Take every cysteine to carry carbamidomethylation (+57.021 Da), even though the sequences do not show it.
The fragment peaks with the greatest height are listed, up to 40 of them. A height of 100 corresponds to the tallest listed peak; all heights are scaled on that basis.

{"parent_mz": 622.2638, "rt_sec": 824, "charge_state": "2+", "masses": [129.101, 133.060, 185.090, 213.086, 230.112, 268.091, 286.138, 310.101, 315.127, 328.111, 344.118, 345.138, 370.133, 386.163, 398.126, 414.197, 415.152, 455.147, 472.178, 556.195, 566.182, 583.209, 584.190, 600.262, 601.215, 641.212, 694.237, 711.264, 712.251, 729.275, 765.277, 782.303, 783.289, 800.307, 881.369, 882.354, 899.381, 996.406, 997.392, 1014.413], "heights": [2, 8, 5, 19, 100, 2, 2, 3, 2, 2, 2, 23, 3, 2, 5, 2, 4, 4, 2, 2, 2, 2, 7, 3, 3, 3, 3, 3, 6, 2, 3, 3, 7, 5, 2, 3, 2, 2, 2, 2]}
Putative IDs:
- GGDNAGEGAAVDPN [very high, 99%]
Modifications: none | Formula: C48H74N16O23 | Matched intensity: 87% | Cleavages seen: 9 of 13 | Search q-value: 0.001 | Neutral mass: 1242.513 Da | Order not fixed by the main ion series: G1-N4, G8-A9
Peak labels: y1 = 133.060; y2-NH3 = 213.086; y2 = 230.112; internal AVD = 286.138; internal AGEG = 315.127; y3-NH3 = 328.111; b4 = 344.118; y3 = 345.138; b5-NH3 = 398.126; b5 = 415.152; b6-NH3 = 455.147; b6 = 472.178; b7-H2O = 583.209; b7-NH3 = 584.190; b7 = 601.215; b8-NH3 = 641.212; b9-H2O = 711.264; b9-NH3 = 712.251; b9 = 729.275; b10-H2O = 782.303; b10-NH3 = 783.289; b10 = 800.307; b11-H2O = 881.369; b11-NH3 = 882.354; b11 = 899.381; b12-H2O = 996.406; b12 = 1014.413

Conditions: Cleavage enzyme: trypsin. MS/MS on Orbitrap Exploris 480, fragmentation by HCD.